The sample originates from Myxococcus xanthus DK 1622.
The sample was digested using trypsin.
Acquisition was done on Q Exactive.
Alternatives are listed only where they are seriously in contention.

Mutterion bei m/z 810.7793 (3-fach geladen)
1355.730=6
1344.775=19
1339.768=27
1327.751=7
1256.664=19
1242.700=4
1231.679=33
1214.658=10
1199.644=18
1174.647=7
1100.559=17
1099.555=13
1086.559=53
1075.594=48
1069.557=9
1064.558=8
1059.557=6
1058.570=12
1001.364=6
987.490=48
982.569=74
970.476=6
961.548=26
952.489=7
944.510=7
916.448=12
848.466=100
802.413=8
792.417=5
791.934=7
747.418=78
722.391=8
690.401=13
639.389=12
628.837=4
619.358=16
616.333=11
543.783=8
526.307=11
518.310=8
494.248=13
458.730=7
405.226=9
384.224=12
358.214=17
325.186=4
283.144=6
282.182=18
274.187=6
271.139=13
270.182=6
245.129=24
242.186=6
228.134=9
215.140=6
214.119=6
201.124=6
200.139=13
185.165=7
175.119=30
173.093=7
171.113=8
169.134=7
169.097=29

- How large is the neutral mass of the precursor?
  By the relation M = (m/z − 1.00728) × 3, M is 2429.316 Da.

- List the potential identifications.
  KLSTADWNAVIGVNLTGATLMVR (almost certain, 99%)

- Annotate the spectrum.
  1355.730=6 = b13
1344.775=19 = y13
1339.768=27 = unknown
1327.751=7 = y13-NH3
1256.664=19 = b12
1242.700=4 = unknown
1231.679=33 = y12
1214.658=10 = y12-NH3
1199.644=18 = b11
1174.647=7 = unknown
1100.559=17 = unknown
1099.555=13 = unknown
1086.559=53 = b10
1075.594=48 = y10
1069.557=9 = unknown
1064.558=8 = unknown
1059.557=6 = unknown
1058.570=12 = y10-NH3
1001.364=6 = unknown
987.490=48 = b9
982.569=74 = unknown
970.476=6 = unknown
961.548=26 = y9
952.489=7 = unknown
944.510=7 = unknown
916.448=12 = b8
848.466=100 = y8
802.413=8 = b7
792.417=5 = unknown
791.934=7 = b15++
747.418=78 = y7
722.391=8 = unknown
690.401=13 = y6
639.389=12 = unknown
628.837=4 = b12++
619.358=16 = y5
616.333=11 = b6
543.783=8 = b10++
526.307=11 = unknown
518.310=8 = y4
494.248=13 = b9++
458.730=7 = b8++
405.226=9 = y3
384.224=12 = internal-IGVN
358.214=17 = unknown
325.186=4 = unknown
283.144=6 = unknown
282.182=18 = unknown
274.187=6 = y2
271.139=13 = internal-GVN
270.182=6 = internal-VIG
245.129=24 = unknown
242.186=6 = b2
228.134=9 = internal-NL
215.140=6 = internal-LT
214.119=6 = internal-VN
201.124=6 = internal-LS
200.139=13 = internal-NL-CO
185.165=7 = unknown
175.119=30 = y1
173.093=7 = internal-TA
171.113=8 = internal-AV
169.134=7 = unknown
169.097=29 = unknown

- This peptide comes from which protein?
  Oxidoreductase, short chain dehydrogenase/reductase family (MXAN_0211, Q1DFT0), residues 103 to 125.

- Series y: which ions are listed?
  y1, y2, y3, y4, y5, y6, y7, y8, y9, y10, y12 and y13.